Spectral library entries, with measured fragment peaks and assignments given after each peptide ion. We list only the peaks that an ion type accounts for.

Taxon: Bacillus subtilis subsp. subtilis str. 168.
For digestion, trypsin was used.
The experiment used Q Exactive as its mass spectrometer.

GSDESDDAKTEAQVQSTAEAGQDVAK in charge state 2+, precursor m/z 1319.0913
129.102, 50 <y1-H2O> / 130.086, 15 <y1-NH3>
147.113, 40 <y1> / 200.139, 13 <y2-H2O>
218.150, 47 <y2> / 242.077, 8 <b3-H2O>
245.076, 15 <internal DE> / 286.141, 6 <internal DVA>
301.113, 16 <internal GQD> / 317.218, 71 <y3>
389.126, 17 <b4> / 432.245, 52 <y4>
443.222, 9 <internal QVQS> / 591.188, 7 <b6>
617.324, 94 <y6> / 688.210, 19 <b7-H2O>
688.361, 87 <y7> / 706.218, 16 <b7>
759.236, 9 <b8-H2O> / 777.258, 37 <b8>
799.401, 8 <y8-H2O> / 817.401, 44 <y8>
888.442, 52 <y9> / 905.349, 15 <b9>
966.475, 16 <y19^2> / 989.491, 30 <y10>
1006.396, 36 <b10> / 1023.995, 10 <y20^2>
1076.517, 100 <y11> / 1117.422, 14 <b11-H2O>
1135.445, 38 <b11> / 1187.542, 31 <y12-NH3>
1204.569, 88 <y12> / 1206.468, 28 <b12>
1303.647, 78 <y13> / 1310.071, 12 <parent-H2O^2>
1334.523, 30 <b13> / 1414.655, 19 <y14-NH3>
1431.694, 29 <y14> / 1433.608, 30 <b14>
1502.732, 47 <y15> / 1561.649, 37 <b15>
1631.768, 39 <y16> / 1714.811, 6 <y17-H2O>
1732.822, 86 <y17> / 1860.903, 10 <y18>
1949.799, 7 <b19>
Certainty: confident, 99%